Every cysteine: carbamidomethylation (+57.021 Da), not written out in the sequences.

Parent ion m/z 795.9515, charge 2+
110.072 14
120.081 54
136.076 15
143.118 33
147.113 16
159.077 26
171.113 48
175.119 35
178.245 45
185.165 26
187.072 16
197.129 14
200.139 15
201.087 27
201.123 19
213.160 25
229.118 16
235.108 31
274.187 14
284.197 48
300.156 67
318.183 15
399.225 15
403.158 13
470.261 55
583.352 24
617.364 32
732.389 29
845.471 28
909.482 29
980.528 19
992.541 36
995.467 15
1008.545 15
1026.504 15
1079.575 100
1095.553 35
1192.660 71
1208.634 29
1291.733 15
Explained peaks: 147.113 -> y1, 980.528 -> y10, 1095.553 -> y11, 1208.634 -> y12, 171.113 -> b2, 284.197 -> b3, 617.364 -> y6-17, 143.118 -> a2, 318.183 -> int. IGF, 120.081 -> Imm-F
Proposed peptides: {"GILVIDGAMSGIGFLK": "90%"}
Modified residues: none
Molecular formula: C73H123N17O20S
Calculated monoisotopic mass: 1589.8851 Da
Precursor mass error: +2.1 ppm
Source protein: 2,5-dihydroxypyridine 5,6-dioxygenase (Moth_2293, Q2RG59)
Protein's organism: Moorella thermoacetica
Stretches of unproven order: G1-I2, G7-L15

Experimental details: The biological source of the sample is Moorella thermoacetica ATCC 39073. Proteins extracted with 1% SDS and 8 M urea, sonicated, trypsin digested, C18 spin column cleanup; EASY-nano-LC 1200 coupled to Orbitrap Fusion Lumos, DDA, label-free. Recorded for this sample: strain: ATCC 39073. Digestion enzyme: trypsin. How were the spectra acquired? On Orbitrap Fusion Lumos, using HCD.